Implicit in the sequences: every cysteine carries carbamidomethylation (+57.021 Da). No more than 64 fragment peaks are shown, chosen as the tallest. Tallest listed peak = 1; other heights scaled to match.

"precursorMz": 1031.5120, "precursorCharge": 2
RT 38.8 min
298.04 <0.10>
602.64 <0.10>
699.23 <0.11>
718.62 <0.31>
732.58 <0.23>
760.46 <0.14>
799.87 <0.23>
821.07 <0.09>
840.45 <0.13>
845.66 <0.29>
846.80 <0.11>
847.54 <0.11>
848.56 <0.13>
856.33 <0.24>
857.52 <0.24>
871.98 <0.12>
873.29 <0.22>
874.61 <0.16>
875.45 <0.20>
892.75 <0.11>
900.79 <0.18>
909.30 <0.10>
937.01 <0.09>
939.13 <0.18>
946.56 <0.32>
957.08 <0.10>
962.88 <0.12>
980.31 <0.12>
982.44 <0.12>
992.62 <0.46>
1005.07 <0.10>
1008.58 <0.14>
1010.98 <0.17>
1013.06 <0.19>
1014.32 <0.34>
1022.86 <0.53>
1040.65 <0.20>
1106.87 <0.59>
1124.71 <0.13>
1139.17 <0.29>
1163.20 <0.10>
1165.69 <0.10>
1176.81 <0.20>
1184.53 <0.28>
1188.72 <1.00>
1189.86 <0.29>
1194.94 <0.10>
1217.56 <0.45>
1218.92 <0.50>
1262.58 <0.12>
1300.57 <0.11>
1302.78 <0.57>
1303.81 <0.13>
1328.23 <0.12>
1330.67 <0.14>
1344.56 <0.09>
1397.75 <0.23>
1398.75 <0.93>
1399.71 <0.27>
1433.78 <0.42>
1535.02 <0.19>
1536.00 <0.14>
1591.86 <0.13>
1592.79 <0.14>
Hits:
  GINDAGTMNPVFILDEIDK - confident, 99%
PTMs: none; Calculated mass: 2061.0089 Da; Explained intensity: 37%; Bond coverage: 8 of 18; From protein: Lon protease (lon, A0AAC9W4H8); Taxon: Eubacterium limosum; Measured neutral mass: 2061.009 Da
Peak identities:
  732.58 y6
  760.46 b8
  845.66 y7
  846.80 y7 M+1
  946.56 y17(2+)
  992.62 y8
  1022.86 precursor-H2O(2+)
  1188.72 y10
  1189.86 y10 M+1
  1217.56 b12
  1302.78 y11
  1303.81 y11 M+1
  1330.67 b13
  1433.78 y12
  1591.86 y14
  1592.79 y14 M+1

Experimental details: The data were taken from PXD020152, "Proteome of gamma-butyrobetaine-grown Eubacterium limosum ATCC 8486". The sample under study is from Eubacterium limosum. Recorded for this sample: strain: ATCC 8486; genome: CP019962.1; material: cells; treatment: gamma-butyrobetaine as growth substrate; dose: 50 mM; medium: defined anaerobic low salt medium. Proteins were cut into peptides with trypsin. Instrument: Orbitrap Fusion. Low-resolution MS/MS; allow 0.5 m/z on fragment masses.